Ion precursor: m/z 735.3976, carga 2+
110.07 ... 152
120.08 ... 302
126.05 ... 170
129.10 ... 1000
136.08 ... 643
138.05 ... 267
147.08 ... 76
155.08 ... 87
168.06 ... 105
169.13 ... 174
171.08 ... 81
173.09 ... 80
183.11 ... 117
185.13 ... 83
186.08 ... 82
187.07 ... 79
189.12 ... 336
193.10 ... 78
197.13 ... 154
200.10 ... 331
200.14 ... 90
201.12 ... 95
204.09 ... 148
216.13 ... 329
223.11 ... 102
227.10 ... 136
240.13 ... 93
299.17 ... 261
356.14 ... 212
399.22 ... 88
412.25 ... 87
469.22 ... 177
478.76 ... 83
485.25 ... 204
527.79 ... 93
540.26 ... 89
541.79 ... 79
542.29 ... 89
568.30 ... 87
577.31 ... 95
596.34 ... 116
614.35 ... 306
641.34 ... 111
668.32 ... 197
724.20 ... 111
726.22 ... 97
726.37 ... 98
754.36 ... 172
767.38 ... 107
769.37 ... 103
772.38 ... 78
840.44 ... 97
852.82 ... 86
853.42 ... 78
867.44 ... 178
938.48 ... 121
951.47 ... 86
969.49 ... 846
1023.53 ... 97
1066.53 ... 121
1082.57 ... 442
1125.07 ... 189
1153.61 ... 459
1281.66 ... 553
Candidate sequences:
1. SKPVTTPEEIAQVA	0.99
Formula: C64H108N16O23 | Calculated monoisotopic mass: 1468.7773 Da | Share of listed intensity explained: 45% | Backbone bonds with an ion: 8 of 13 | From protein: 60 kDa heat shock protein, mitochondrial (HSPD1, P10809) | Position in protein: 159-172 | Order not fixed by the main ion series: S1-K2, P3-V4, P7-E8, V13-A14
Annotation: 969.49 [b9], 1281.66 [b12], 1153.61 [b11], 1082.57 [b10], 189.12 [y2], 216.13 [b2], 614.35 [b6], 299.17 [y3-H2O], 356.14 [PEE internal], 485.25 [b9++], 668.32 [PEEIAQ internal], 469.22 [PEEI internal], 596.34 [b6-H2O], 641.34 [b12++], 840.44 [b8], 577.31 [b11++], 542.29 [b10++ iso1], 540.26 [PEEIA internal], 399.22 [PVTT internal], 412.25 [b4], 568.30 [b11-H2O++], 951.47 [b9-H2O], 541.79 [b10++]

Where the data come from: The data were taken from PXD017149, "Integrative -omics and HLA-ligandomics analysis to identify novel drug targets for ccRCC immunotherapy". Taxon: Homo sapiens. Sample conditions: material: tumor tissue; clinical group: clear cell renal cell carcinoma; extract: HLA class II peptides (Tü39 and L243 immunoprecipitation). Protease treatment was omitted before the peptides were measured. Setup: LTQ Orbitrap, HCD.